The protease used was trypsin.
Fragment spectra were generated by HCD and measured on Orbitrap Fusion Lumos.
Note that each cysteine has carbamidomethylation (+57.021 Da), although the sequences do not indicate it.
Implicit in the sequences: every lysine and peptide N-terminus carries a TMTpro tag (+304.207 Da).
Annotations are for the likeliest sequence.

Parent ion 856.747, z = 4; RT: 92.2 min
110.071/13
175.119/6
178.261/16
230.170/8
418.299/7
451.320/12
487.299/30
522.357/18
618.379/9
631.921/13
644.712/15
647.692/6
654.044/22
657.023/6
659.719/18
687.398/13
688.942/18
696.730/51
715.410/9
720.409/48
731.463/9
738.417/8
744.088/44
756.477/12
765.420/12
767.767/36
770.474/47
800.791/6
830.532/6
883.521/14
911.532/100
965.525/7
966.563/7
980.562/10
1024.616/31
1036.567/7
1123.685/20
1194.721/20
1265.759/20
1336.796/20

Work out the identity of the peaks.
y1	175.119
y4	487.299
y6	715.410
y8	911.532
y9	1024.616
y10	1123.685
y11	1194.721
y12	1265.759
y13	1336.796
b1	418.299
b3	618.379
b4	731.463
b5	830.532
b6 2+	631.921
b7 2+	688.942
b8 2+	770.474
b10 2+	883.521
b12 2+	980.562
b12 3+	654.044
b13 3+	696.730
b14 3+	720.409
b15 3+	744.088
b16 3+	767.767
b17 3+	800.791
immonium H	110.071

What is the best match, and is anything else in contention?
IEAIVKNYPEGHQAAAVLPVLDLAQR (confidence 99%)

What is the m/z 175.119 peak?
Identity of m/z 175.119: y1 - the last residue (R), charge 1+.

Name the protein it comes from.
NADH dehydrogenase [ubiquinone] flavoprotein 2, mitochondrial (Ndufv2, Q9D6J6), residues 62 to 87.

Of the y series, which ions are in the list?
y1, y4, y6, y8, y9, y10, y11, y12 and y13.

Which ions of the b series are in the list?
b1, b3, b4, b5, b6, b7, b8, b10, b12, b13, b14, b15, b16 and b17.